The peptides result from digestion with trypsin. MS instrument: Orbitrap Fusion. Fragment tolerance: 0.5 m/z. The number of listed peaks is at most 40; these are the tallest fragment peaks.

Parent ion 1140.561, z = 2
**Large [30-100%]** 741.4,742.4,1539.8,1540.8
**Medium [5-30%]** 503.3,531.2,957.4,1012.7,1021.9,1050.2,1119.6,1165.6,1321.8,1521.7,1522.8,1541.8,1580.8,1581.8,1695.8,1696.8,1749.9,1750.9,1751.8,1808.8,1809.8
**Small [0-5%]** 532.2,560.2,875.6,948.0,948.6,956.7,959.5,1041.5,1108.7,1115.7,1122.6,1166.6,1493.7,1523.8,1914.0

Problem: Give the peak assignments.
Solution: 531.2 (y4) | 741.4 (y6) | 1165.6 (y10) | 1321.8 (y12) | 1493.7 (y14) | 1580.8 (y15) | 1695.8 (y16) | 1808.8 (y17) | 959.5 (b10) | 1115.7 (b12) | 1539.8 (b16) | 1749.9 (b18) | 875.6 (b18++) | 1021.9 (b20++) | 1050.2 (b21++) | 1521.7 (b16-H2O) | 1012.7 (b20-H2O++) | 532.2 (y4 M+1) | 742.4 (y6 M+1) | 1166.6 (y10 M+1) | 1522.8 (b16-H2O M+1) | 1540.8 (b16 M+1) | 1581.8 (y15 M+1) | 1696.8 (y16 M+1) | 1750.9 (b18 M+1) | 1809.8 (y17 M+1)

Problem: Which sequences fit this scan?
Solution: TTGIVLDSGDGVTHSVPIYEGY [secure, 99%]

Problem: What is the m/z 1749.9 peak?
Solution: The signal at m/z 1749.9 is annotated b18: the first 18 residues (TTGIVLDSGDGVTHSVPI), charge 1+.

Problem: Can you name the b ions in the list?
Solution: b10, b12, b16, b18, b20 and b21.

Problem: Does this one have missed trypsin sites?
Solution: No site was missed.

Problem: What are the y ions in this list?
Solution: y4, y6, y10, y12, y14, y15, y16 and y17.